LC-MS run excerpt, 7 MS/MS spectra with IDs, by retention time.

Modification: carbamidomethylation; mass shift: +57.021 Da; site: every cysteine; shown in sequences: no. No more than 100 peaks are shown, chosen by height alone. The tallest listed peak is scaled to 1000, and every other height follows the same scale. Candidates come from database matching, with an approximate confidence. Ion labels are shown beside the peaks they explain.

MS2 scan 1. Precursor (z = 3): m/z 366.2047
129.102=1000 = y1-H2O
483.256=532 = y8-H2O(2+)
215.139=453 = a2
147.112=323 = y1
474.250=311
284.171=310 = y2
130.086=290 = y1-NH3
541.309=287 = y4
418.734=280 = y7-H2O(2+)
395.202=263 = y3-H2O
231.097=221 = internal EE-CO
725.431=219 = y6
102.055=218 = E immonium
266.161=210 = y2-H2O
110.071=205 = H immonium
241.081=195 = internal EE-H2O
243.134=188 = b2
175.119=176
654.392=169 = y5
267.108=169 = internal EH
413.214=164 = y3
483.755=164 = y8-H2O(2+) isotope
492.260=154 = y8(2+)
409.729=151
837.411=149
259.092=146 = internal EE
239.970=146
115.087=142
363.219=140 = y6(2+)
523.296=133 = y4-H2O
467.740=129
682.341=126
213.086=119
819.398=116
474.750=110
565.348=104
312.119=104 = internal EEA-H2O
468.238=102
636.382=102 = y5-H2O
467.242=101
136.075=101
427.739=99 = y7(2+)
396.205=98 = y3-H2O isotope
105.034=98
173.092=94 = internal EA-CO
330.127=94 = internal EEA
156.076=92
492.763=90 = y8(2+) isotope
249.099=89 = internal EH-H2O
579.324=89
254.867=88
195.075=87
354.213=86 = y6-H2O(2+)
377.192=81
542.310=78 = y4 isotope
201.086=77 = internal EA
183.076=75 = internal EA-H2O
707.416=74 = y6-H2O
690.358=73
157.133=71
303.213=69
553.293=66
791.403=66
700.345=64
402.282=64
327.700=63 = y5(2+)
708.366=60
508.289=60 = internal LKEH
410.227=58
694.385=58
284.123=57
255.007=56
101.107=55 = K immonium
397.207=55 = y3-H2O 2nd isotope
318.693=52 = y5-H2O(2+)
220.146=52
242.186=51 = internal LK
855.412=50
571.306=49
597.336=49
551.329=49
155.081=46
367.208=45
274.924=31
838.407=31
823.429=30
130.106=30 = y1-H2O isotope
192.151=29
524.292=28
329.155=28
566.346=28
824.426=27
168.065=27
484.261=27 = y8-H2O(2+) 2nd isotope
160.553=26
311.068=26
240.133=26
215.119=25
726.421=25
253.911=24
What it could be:
  LEEALKEHK - high, 99%
Cleavages seen: 8 of 8

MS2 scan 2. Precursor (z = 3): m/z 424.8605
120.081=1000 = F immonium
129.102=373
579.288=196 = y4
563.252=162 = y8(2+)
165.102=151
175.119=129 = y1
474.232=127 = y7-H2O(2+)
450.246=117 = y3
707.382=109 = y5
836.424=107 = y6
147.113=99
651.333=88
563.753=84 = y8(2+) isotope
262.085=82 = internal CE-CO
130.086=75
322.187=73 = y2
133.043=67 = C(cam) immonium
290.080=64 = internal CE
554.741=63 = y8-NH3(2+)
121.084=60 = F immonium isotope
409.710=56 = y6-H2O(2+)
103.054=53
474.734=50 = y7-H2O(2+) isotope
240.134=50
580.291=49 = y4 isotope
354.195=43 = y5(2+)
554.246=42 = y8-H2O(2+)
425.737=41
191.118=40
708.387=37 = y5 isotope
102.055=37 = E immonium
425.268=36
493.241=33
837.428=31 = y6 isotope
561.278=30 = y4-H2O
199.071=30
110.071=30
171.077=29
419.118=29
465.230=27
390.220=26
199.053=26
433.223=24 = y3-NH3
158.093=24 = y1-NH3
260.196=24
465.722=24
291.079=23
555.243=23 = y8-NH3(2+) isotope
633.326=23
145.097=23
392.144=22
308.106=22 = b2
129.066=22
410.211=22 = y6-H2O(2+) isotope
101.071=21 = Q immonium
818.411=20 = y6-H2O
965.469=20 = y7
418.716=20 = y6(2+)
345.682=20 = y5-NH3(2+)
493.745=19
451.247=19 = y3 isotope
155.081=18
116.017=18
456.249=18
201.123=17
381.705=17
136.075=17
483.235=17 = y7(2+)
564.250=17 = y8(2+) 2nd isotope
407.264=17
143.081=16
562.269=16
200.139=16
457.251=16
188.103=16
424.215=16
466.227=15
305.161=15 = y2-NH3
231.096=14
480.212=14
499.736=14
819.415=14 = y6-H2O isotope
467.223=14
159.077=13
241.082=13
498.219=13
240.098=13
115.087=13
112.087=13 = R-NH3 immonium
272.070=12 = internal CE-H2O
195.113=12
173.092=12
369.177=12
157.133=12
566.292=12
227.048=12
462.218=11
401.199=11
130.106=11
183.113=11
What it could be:
  FCEEKEQFR - high, 99%
Cleavages seen: 8 of 8

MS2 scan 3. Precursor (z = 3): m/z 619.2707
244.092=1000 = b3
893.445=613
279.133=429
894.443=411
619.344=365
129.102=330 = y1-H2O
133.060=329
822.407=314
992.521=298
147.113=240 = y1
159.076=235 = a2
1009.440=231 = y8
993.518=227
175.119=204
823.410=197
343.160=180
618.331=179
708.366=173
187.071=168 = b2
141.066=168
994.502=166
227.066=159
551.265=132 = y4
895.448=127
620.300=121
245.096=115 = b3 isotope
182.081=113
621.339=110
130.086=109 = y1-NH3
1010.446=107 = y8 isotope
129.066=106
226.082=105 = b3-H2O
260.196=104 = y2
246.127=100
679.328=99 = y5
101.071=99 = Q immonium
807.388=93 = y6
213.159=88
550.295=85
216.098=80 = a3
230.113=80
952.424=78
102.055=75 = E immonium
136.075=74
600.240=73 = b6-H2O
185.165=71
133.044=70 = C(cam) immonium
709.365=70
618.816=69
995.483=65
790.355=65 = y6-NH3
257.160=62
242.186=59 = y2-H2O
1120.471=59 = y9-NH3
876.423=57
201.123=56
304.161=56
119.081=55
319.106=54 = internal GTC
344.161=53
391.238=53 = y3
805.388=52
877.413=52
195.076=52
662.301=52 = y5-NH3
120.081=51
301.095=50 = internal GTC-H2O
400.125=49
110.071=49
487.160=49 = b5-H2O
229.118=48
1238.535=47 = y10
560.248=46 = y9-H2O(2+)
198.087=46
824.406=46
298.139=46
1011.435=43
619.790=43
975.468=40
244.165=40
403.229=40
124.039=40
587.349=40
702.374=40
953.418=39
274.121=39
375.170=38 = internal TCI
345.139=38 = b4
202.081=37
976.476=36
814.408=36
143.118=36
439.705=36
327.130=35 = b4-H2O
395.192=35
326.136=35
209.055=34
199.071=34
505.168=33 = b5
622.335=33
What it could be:
  GEGTCITQN[+0.9840]SQQCMLK - high, 98%
Cleavages seen: 12 of 15

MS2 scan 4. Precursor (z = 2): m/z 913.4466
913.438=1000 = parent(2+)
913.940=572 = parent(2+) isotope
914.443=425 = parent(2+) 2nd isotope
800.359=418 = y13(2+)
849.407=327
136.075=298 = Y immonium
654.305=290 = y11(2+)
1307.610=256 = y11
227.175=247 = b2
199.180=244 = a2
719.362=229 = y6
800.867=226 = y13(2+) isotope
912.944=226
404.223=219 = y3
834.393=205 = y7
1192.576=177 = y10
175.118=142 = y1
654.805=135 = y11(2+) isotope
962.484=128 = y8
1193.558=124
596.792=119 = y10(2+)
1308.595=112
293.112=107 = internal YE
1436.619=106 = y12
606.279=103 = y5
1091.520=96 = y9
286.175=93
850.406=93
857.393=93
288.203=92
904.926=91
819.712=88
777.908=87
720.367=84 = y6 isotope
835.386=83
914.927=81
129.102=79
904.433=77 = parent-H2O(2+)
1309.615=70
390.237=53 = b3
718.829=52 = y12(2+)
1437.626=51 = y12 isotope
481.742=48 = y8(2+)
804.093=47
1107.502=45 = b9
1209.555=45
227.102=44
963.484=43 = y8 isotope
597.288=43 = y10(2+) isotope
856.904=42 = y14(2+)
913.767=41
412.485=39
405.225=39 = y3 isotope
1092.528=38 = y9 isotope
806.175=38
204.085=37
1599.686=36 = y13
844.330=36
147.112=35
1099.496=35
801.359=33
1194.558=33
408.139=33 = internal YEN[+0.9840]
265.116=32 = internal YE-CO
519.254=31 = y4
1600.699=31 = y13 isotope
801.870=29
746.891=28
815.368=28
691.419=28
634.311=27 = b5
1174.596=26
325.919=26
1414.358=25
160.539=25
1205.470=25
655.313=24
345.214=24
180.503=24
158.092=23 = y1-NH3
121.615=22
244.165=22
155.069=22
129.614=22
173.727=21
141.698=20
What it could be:
  LLYEN[+0.9840]TEKDLSDTQR - high, 99%
Cleavages seen: 13 of 14

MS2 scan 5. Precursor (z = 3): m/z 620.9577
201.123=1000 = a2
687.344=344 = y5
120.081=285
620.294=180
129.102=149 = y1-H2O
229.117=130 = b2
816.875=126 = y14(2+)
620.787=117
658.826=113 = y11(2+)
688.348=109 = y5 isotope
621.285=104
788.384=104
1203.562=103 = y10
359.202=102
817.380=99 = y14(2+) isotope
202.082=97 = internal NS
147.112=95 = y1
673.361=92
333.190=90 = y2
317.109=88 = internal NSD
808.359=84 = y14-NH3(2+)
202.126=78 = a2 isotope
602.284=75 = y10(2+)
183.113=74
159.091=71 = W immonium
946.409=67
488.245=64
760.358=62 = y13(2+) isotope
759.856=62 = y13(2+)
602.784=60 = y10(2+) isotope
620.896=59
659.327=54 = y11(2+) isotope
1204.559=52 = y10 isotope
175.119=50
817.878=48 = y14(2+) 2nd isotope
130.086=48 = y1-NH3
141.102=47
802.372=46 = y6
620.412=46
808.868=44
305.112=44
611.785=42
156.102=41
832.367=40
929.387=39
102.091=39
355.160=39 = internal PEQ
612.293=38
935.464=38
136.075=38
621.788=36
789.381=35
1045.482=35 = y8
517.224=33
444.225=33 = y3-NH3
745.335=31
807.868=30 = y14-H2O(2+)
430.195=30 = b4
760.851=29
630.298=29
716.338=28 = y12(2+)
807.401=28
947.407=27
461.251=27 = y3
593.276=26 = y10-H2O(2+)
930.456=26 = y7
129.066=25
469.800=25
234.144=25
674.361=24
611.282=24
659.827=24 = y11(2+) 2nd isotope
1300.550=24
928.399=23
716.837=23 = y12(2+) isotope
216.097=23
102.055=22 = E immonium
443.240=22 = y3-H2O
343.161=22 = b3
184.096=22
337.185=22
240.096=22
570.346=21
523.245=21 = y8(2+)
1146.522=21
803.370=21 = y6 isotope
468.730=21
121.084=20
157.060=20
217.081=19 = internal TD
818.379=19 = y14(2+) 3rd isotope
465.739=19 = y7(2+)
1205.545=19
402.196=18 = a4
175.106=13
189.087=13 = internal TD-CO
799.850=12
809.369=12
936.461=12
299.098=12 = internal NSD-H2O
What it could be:
  DLNSDIGTDKDPEQWK - high, 99%
Cleavages seen: 12 of 15

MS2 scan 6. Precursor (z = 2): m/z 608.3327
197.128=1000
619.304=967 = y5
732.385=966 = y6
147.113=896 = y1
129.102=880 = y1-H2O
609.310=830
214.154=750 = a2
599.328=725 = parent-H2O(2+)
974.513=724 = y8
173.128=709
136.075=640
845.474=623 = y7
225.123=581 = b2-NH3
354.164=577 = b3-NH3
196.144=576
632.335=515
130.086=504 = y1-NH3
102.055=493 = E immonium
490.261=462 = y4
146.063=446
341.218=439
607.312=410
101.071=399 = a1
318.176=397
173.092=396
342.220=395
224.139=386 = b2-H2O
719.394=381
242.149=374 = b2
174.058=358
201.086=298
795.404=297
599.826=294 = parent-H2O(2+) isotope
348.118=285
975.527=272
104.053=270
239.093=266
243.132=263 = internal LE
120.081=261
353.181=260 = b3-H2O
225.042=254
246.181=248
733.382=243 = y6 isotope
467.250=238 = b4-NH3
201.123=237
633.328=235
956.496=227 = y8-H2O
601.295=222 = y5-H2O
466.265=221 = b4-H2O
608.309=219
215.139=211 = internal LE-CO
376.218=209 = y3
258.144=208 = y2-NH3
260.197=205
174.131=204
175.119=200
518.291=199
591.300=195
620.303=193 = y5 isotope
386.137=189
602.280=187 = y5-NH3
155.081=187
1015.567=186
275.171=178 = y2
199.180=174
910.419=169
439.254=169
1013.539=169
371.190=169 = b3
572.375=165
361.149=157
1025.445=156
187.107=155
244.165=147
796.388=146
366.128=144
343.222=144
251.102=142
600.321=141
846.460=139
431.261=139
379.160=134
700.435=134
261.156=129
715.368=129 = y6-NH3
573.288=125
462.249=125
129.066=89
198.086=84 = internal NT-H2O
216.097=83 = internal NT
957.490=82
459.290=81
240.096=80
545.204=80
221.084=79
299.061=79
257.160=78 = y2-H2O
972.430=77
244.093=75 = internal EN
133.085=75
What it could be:
  QLELLENTQK - high, 99%
Cleavages seen: 8 of 9

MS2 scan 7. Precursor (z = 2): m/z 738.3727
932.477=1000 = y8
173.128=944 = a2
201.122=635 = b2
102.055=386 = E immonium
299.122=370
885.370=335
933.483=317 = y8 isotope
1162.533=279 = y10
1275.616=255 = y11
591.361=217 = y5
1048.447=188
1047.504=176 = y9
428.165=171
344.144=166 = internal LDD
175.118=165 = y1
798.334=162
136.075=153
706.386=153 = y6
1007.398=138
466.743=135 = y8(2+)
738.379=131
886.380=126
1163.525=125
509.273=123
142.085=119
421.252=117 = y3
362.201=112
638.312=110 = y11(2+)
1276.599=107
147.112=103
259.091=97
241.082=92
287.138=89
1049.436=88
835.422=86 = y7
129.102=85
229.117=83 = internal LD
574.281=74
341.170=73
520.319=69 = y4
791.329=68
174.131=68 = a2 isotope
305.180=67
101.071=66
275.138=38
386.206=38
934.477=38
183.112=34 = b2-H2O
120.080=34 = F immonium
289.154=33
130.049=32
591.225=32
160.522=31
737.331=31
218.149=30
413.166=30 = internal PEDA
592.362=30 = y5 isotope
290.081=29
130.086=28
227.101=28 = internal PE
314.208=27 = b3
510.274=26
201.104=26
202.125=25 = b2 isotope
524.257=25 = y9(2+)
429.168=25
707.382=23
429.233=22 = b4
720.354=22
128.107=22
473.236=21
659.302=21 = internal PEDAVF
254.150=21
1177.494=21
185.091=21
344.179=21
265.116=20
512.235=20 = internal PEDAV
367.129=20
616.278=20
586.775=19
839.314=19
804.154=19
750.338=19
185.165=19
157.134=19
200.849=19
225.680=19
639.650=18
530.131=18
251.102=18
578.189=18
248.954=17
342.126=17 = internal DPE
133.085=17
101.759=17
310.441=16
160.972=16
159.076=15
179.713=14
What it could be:
  TVLDDPEDAVFVR - high, 99%
Cleavages seen: 10 of 12

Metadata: This one is from Homo sapiens. Conditions of this sample: material: ejaculated spermatozoa. Cleaved with trypsin. The data were collected using HCD fragmentation.